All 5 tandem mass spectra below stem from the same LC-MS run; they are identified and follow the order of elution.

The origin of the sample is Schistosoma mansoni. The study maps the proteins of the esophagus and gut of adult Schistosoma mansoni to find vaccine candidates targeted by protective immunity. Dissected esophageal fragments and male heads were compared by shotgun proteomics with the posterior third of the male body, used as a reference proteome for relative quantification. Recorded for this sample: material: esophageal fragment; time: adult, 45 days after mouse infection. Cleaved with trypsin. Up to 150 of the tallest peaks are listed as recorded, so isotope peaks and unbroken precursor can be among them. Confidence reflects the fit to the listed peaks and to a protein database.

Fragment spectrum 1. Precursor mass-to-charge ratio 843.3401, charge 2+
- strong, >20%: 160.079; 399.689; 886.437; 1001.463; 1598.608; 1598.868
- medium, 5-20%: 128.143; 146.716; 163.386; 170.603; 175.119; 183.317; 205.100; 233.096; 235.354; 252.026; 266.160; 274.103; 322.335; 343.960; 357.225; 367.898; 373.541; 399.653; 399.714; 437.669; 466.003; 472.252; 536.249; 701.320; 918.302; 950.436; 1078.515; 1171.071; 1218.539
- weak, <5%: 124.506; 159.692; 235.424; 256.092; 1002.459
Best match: MTGDSEDGKNDDVM[Oxidation]R
Confidence: probable, 90%
Modified residues: oxidation on M14 | Bond coverage: 4 of 14 | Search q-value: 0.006
Fragment ions:
* 175.119 = y(1)
* 536.249 = y(4)
* 950.436 = y(8)
* 233.096 = b(2)
* 357.225 = y(3)-CH4SO
* 472.252 = y(4)-CH4SO
* 701.320 = y(6)-CH4SO
* 886.437 = y(8)-CH4SO
* 1001.463 = y(9)-CH4SO
* 205.100 = a(2)
* 1002.459 = y(9)-CH4SO iso1

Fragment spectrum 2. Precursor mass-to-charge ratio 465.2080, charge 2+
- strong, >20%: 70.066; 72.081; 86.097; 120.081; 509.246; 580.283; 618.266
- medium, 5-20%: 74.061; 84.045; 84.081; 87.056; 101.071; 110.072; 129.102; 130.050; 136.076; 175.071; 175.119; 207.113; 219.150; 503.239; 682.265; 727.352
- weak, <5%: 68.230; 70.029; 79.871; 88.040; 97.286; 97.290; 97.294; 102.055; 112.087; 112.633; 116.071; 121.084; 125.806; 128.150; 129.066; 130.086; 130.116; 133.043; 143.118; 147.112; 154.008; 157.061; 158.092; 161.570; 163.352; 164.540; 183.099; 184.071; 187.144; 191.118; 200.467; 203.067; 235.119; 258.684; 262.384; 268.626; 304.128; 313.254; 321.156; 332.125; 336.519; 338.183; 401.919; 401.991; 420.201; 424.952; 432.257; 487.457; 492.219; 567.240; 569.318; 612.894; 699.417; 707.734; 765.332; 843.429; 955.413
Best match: DSFAGNYR
Confidence: secure, 98%
Modified residues: none | Bond coverage: 5 of 7 | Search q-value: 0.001
Fragment ions:
* 175.119 = y(1)
* 338.183 = y(2)
* 509.246 = y(4)
* 580.283 = y(5)
* 727.352 = y(6)
* 203.067 = b(2)
* 158.092 = y(1)-NH3
* 321.156 = y(2)-NH3
* 492.219 = y(4)-NH3
* 332.125 = b(3)-H2O
* 88.040 = a(1)
* 175.071 = a(2)
* 101.071 = AG-CO internal
* 129.066 = AG internal
* 87.056 = imm(N)
* 112.087 = imm(R-NH3)
* 120.081 = imm(F)
* 136.076 = imm(Y)
* 121.084 = imm(F) iso1

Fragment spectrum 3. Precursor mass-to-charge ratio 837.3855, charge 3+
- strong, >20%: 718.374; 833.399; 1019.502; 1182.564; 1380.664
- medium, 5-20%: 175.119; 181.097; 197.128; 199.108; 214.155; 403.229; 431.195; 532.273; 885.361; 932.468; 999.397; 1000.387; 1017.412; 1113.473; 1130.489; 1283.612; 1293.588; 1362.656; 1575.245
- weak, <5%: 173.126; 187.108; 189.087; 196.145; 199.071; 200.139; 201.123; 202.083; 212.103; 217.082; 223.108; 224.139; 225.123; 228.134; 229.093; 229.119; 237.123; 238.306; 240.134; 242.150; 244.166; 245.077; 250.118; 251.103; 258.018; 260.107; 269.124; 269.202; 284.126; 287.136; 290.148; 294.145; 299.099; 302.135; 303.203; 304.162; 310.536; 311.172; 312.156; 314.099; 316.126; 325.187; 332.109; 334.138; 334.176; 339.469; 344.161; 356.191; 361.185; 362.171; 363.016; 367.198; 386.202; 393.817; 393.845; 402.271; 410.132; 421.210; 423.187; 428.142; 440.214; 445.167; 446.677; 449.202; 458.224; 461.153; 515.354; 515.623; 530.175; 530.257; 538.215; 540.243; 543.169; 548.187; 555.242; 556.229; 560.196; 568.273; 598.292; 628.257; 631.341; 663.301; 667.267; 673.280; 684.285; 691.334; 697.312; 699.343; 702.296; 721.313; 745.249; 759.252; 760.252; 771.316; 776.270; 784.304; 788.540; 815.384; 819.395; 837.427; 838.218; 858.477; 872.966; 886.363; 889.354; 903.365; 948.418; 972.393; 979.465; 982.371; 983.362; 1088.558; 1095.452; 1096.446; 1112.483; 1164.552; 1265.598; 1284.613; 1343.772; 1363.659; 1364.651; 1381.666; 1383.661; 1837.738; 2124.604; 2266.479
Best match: QLSEDESNNLPTYSVDSVEVER
Confidence: secure, 99%
Modified residues: none | Bond coverage: 17 of 21 | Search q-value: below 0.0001 | Source protein: Complement component 1 Q subcomponent-binding protein, mitochondrial (A0A5K4FBN8)
Fragment ions:
* 175.119 = y(1)
* 304.162 = y(2)
* 403.229 = y(3)
* 532.273 = y(4)
* 631.341 = y(5)
* 718.374 = y(6)
* 833.399 = y(7)
* 932.468 = y(8)
* 1019.502 = y(9)
* 1182.564 = y(10)
* 1283.612 = y(11)
* 1380.664 = y(12)
* 242.150 = b(2)
* 458.224 = b(4)
* 702.296 = b(6)
* 903.365 = b(8)
* 1017.412 = b(9)
* 1130.489 = b(10)
* 287.136 = y(2)-NH3
* 386.202 = y(3)-NH3
* 815.384 = y(7)-H2O
* 1164.552 = y(10)-H2O
* 1265.598 = y(11)-H2O
* 1362.656 = y(12)-H2O
* 224.139 = b(2)-H2O
* 225.123 = b(2)-NH3
* 311.172 = b(3)-H2O
* 312.156 = b(3)-NH3
* 440.214 = b(4)-H2O
* 555.242 = b(5)-H2O
* 556.229 = b(5)-NH3
* 684.285 = b(6)-H2O
* 771.316 = b(7)-H2O
* 885.361 = b(8)-H2O
* 999.397 = b(9)-H2O
* 1000.387 = b(9)-NH3
* 1112.483 = b(10)-H2O
* 1113.473 = b(10)-NH3
* 214.155 = a(2)
* 181.097 = PT-H2O internal
* 187.108 = SV internal
* 189.087 = SE-CO internal
* 199.071 = SE-H2O internal
* 199.108 = PT internal
* 200.139 = NL-CO internal
* 201.123 = LS internal
* 202.083 = SN internal
* 217.082 = SE internal
* 223.108 = YS-CO internal
* 228.134 = NL internal
* 229.093 = NN internal
* 229.119 = VE internal
* 245.077 = ED internal
* 251.103 = YS internal
* 284.126 = SVD-H2O internal
* 302.135 = SVD internal
* 314.099 = SED-H2O internal
* 316.126 = SNN internal
* 325.187 = NLP internal
* 332.109 = SED internal
* 344.161 = PTY-H2O internal
* 362.171 = PTY internal
* 445.167 = ESNN internal
* 449.202 = PTYS internal
* 461.153 = SEDE internal
* 663.301 = PTYSVD internal
* 886.363 = b(8)-H2O iso1
* 1284.613 = y(11) iso1
* 1363.659 = y(12)-H2O iso1
* 1381.666 = y(12) iso1

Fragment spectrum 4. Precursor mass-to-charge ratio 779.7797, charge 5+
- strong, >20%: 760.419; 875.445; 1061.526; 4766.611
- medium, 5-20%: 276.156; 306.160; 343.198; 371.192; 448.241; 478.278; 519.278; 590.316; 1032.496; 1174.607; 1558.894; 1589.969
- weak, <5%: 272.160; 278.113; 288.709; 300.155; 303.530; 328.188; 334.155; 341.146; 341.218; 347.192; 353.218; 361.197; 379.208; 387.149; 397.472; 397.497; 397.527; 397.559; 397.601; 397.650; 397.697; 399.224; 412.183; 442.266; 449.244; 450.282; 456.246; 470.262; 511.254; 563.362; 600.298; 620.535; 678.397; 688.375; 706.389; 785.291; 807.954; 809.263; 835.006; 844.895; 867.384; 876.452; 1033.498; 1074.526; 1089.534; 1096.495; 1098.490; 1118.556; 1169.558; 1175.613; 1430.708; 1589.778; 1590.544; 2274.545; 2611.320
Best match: AADLVQIHPQDAEAIC[Carbamidomethyl]THQEEINHLWDGLAATAEK
Confidence: probable, 90%
Modified residues: carbamidomethylation on C16 | Bond coverage: 11 of 34 | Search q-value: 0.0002 | Source protein: Spectrin alpha chain (A0A5K4F8H0)
Fragment ions:
* 276.156 = y(2)
* 347.192 = y(3)
* 448.241 = y(4)
* 519.278 = y(5)
* 590.316 = y(6)
* 760.419 = y(8)
* 875.445 = y(9)
* 1061.526 = y(10)
* 1174.607 = y(11)
* 371.192 = b(4)
* 470.262 = b(5)
* 343.198 = y(7)-H2O++
* 442.266 = a(5)
* 300.155 = ADL internal
* 328.188 = DLV internal
* 341.146 = PQD internal
* 341.218 = LVQ internal
* 379.208 = QIH internal
* 387.149 = QEE internal
* 399.224 = ADLV internal
* 412.183 = PQDA internal
* 456.246 = DLVQ internal
* 478.278 = VQIH internal
* 449.244 = y(4) iso1
* 876.452 = y(9) iso1
* 1175.613 = y(11) iso1

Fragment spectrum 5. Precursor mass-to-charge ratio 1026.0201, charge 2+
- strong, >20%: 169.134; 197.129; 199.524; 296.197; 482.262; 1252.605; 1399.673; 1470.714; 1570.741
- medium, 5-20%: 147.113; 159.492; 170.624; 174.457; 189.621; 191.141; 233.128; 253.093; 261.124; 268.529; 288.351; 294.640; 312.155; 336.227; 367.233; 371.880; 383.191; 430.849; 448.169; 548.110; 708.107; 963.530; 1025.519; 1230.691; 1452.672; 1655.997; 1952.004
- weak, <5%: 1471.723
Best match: VADPVVAFC[Carbamidomethyl]ETVVETSSLK
Confidence: probable, 90%
Modified residues: carbamidomethylation on C9 | Bond coverage: 7 of 18 | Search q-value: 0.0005 | Source protein: 116 kDa U5 small nuclear ribonucleoprotein component (A0A3Q0KJE0)
Fragment ions:
* 147.113 = y(1)
* 963.530 = y(9)
* 1252.605 = y(11)
* 1399.673 = y(12)
* 1470.714 = y(13)
* 383.191 = b(4)
* 482.262 = b(5)
* 169.134 = PV-CO internal
* 197.129 = PV internal
* 296.197 = PVV internal
* 312.155 = DPV internal
* 367.233 = PVVA internal
* 1471.723 = y(13) iso1